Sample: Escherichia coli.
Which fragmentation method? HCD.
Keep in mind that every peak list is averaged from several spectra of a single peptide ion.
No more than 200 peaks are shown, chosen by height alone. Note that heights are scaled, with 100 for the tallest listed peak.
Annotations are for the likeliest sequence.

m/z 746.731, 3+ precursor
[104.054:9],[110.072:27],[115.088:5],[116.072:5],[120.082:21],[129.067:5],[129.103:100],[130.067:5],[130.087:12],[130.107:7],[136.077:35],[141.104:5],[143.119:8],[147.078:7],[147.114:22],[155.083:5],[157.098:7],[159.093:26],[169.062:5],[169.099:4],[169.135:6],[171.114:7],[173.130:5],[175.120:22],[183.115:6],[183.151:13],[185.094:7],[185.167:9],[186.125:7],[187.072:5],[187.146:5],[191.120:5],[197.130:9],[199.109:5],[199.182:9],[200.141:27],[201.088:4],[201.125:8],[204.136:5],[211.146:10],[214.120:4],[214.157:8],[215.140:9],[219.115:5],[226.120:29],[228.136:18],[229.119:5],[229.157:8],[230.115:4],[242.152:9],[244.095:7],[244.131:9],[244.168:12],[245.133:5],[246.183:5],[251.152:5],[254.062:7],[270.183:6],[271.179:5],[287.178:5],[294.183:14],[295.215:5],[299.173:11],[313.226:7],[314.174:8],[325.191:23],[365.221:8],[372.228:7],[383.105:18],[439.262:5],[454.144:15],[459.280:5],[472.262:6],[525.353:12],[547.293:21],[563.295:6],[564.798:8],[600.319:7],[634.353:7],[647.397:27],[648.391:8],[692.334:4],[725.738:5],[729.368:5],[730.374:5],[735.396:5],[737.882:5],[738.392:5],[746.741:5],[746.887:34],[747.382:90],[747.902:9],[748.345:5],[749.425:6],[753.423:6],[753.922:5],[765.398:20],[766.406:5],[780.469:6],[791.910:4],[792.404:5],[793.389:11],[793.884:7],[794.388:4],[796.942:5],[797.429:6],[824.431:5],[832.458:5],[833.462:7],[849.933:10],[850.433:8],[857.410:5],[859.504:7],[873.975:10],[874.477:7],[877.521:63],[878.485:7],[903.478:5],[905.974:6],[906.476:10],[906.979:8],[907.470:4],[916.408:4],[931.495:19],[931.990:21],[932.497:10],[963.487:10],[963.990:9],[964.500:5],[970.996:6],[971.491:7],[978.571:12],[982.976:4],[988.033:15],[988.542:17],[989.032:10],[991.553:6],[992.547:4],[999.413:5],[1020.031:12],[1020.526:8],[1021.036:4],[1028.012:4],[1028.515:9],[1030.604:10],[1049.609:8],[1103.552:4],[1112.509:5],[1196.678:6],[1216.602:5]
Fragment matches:
imm(M)	104.054
imm(F)	120.082
imm(Y)	136.077
y1	175.120
b2-NH3	183.115
b2	200.141
b3-H2O	295.215
b3	313.226
y5	647.397
y5 isotope	648.391
b13-NH3 2+	730.374
parent 3+	746.741
y12 2+	753.423
y12 2+ isotope	753.922
b8-CH4SO	766.406
y13 2+	796.942
y14 2+	832.458
y15-CH4SO 2+	873.975
y15-CH4SO 2+ isotope	874.477
y15 2+	905.974
y15 2+ isotope	906.476
y15 2+ 2nd isotope	906.979
y15 2+ 3rd isotope	907.470
y16-CH4SO 2+	931.495
y16-CH4SO 2+ isotope	931.990
y16-CH4SO 2+ 2nd isotope	932.497
y16 2+	963.487
y16 2+ isotope	963.990
y16 2+ 2nd isotope	964.500
y17-CH4SO 2+	988.033
y17-CH4SO 2+ isotope	988.542
y17-CH4SO 2+ 2nd isotope	989.032
y17 2+	1020.031
y17 2+ isotope	1020.526
y17 2+ 2nd isotope	1021.036
Proposed sequence: AKIDM(ox)ASPFIVMRDPVLYR
Probability: 90%
Modifications: oxidation on M5; Chemical formula: C101H164N26O27S2; Calculated monoisotopic mass: 2237.1701 Da; Share of listed intensity explained: 25%; Bond coverage: 8 of 18; Source protein: Glutamine--tRNA ligase (glnS, P00962); Location: 175-193; Taxon: Escherichia coli